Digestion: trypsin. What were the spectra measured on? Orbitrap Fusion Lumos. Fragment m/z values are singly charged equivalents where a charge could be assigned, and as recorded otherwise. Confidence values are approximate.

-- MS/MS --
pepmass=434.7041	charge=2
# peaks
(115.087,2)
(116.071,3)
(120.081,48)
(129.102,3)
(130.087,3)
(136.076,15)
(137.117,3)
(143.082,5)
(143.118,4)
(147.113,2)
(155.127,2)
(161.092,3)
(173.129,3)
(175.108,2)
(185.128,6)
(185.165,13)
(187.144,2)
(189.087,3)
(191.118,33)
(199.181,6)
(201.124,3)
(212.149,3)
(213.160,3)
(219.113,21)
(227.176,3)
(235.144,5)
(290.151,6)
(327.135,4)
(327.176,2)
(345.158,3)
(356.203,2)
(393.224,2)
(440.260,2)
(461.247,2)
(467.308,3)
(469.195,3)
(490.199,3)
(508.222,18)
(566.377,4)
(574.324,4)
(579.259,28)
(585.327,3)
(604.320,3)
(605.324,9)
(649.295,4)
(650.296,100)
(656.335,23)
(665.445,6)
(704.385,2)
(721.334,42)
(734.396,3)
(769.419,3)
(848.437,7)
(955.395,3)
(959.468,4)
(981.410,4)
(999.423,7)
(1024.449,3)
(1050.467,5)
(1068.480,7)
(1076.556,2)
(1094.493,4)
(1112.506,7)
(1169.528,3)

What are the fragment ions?
115.087 int(AA-CO) | 120.081 imm F | 136.076 imm Y | 143.082 int(AA) | 185.128 y1 | 191.118 a2 | 219.113 b2 | 290.151 b3 | 345.158 y2 | 508.222 y3 | 579.259 y4 | 650.296 y5 | 721.334 y6

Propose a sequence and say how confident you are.
FAAAYC(+57.02)R(+10.01) (confidence 0.99)

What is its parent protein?
Pyruvate dehydrogenase E1 component subunit alpha, somatic form, mitochondrial (PDHA1, P08559), residues 268 to 274.

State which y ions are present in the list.
y1, y2, y3, y4, y5 and y6.